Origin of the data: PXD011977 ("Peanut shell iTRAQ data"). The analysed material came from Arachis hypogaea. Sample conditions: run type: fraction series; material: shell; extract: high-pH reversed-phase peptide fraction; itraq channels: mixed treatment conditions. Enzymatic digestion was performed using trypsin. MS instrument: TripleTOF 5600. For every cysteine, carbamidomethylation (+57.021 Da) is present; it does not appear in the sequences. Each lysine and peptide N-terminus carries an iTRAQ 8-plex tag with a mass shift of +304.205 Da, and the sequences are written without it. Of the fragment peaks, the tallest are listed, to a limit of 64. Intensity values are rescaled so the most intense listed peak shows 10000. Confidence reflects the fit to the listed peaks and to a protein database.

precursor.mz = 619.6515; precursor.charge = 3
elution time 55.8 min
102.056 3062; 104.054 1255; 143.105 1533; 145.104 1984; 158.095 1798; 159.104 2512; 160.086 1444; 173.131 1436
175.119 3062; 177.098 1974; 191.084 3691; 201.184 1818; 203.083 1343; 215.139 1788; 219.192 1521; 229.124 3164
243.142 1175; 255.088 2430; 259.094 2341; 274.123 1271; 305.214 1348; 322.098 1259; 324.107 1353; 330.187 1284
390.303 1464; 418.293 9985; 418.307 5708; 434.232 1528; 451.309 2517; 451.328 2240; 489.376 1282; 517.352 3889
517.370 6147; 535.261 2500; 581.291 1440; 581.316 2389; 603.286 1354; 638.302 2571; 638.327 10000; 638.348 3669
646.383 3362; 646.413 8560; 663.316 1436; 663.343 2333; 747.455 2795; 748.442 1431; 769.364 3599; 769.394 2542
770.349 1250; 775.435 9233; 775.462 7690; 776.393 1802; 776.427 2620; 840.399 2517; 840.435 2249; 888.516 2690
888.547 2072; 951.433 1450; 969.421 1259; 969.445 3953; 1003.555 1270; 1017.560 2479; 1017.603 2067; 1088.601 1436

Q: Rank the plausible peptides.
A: LVEELEAMGFSTAR
Probability: 99%

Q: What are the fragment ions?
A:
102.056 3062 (imm E); 104.054 1255 (imm M); 143.105 1533 (n/a); 145.104 1984 (n/a); 158.095 1798 (y1-NH3); 159.104 2512 (n/a); 160.086 1444 (n/a); 173.131 1436 (n/a)
175.119 3062 (y1); 177.098 1974 (n/a); 191.084 3691 (n/a); 201.184 1818 (n/a); 203.083 1343 (n/a); 215.139 1788 (n/a); 219.192 1521 (n/a); 229.124 3164 (n/a)
243.142 1175 (n/a); 255.088 2430 (n/a); 259.094 2341 (n/a); 274.123 1271 (n/a); 305.214 1348 (whole tag); 322.098 1259 (n/a); 324.107 1353 (n/a); 330.187 1284 (n/a)
390.303 1464 (a1); 418.293 9985 (b1); 418.307 5708 (n/a); 434.232 1528 (y4); 451.309 2517 (n/a); 451.328 2240 (n/a); 489.376 1282 (a2); 517.352 3889 (n/a)
517.370 6147 (b2); 535.261 2500 (n/a); 581.291 1440 (n/a); 581.316 2389 (n/a); 603.286 1354 (n/a); 638.302 2571 (n/a); 638.327 10000 (y6); 638.348 3669 (n/a)
646.383 3362 (n/a); 646.413 8560 (b3); 663.316 1436 (n/a); 663.343 2333 (n/a); 747.455 2795 (a4); 748.442 1431 (n/a); 769.364 3599 (y7); 769.394 2542 (n/a)
770.349 1250 (n/a); 775.435 9233 (n/a); 775.462 7690 (b4); 776.393 1802 (n/a); 776.427 2620 (n/a); 840.399 2517 (y8); 840.435 2249 (n/a); 888.516 2690 (n/a)
888.547 2072 (b5); 951.433 1450 (y9-H2O); 969.421 1259 (n/a); 969.445 3953 (y9); 1003.555 1270 (n/a); 1017.560 2479 (b6); 1017.603 2067 (n/a); 1088.601 1436 (b7)

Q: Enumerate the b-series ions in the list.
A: b1, b2, b3, b4, b5, b6 and b7.